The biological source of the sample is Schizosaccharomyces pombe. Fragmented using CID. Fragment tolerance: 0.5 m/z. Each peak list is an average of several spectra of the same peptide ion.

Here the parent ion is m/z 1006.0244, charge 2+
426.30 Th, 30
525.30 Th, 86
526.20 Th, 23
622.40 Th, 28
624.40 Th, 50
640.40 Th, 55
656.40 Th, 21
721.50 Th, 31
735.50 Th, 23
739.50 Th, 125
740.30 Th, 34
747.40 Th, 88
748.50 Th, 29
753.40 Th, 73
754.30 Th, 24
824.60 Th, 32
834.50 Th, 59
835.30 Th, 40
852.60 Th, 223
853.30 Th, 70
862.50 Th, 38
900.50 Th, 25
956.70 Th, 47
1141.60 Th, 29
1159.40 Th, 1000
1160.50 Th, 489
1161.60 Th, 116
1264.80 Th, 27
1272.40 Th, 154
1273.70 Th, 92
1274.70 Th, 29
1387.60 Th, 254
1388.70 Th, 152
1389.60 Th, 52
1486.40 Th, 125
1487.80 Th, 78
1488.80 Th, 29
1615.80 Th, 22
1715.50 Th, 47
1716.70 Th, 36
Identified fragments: 1159.40 is y11+, 1160.50 is y11+ isotope, 1387.60 is y13+, 852.60 is b8+, 1272.40 is y12+, 1388.70 is y13+ isotope, 1486.40 is y14+, 739.50 is b7+, 747.40 is y7+, 525.30 is b5+, 834.50 is b8-H2O+, 624.40 is b6+, 956.70 is y18++, 862.50 is y8+, 824.60 is a8+, 721.50 is b7-H2O+, 1141.60 is y11-H2O+, 748.50 is y7+ isotope, 1264.80 is b12+, 526.20 is b5+ isotope
Top candidate: VPVTQVDIPAEDGEMGILK
Confidence: 90%
Other contenders: none
Chemical formula: C88H147N21O30S | Theoretical neutral mass: 2010.0343 Da | Share of listed intensity explained: 77% | Cleavages seen: 7 of 18 | From protein: ATP synthase subunit delta, mitochondrial (atp16, Q9P6R6) | Position in protein: 53-71 | Taxon: Schizosaccharomyces pombe | Stretches of unproven order: P2-Q5, P9-E11, G13-K19